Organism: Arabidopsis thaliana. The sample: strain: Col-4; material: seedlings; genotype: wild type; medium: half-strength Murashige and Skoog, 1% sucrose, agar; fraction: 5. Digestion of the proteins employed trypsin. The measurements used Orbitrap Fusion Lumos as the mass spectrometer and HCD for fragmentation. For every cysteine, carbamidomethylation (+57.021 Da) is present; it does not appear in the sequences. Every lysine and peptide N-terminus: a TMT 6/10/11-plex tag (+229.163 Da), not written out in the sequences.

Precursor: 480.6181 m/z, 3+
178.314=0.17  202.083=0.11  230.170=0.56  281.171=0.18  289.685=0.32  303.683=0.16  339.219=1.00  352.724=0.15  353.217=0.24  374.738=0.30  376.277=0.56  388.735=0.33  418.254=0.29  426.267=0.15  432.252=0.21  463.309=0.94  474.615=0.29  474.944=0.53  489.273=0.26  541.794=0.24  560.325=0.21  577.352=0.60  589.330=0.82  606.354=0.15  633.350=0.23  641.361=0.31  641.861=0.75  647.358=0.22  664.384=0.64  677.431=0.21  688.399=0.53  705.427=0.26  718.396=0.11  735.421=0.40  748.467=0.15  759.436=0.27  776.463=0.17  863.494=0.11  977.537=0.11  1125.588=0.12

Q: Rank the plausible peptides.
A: RGYVASNSK, 0.99

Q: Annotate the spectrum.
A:
202.08 → internal SN
230.17 → intact tag
303.68 → b3++
353.22 → b4++
376.28 → y1+
388.74 → b5++
426.27 → b2-NH3+
432.25 → b6++
463.31 → y2+
474.62 → precursor-H2O+++
474.94 → precursor-NH3+++
489.27 → b7++
560.33 → y3-NH3+
577.35 → y3+
589.33 → b3-NH3+
606.35 → b3+
647.36 → y4-NH3+
664.38 → y4+
677.43 → a4+
688.40 → b4-NH3+
705.43 → b4+
718.40 → y5-NH3+
735.42 → y5+
748.47 → a5+
759.44 → b5-NH3+
776.46 → b5+
863.49 → b6+
977.54 → b7+

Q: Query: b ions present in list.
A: b3, b4, b5, b6 and b7.

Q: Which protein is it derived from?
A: Elongation factor 1-alpha 1 (A1, P0DH99), residues 310 to 318 (shared; other genes: 6).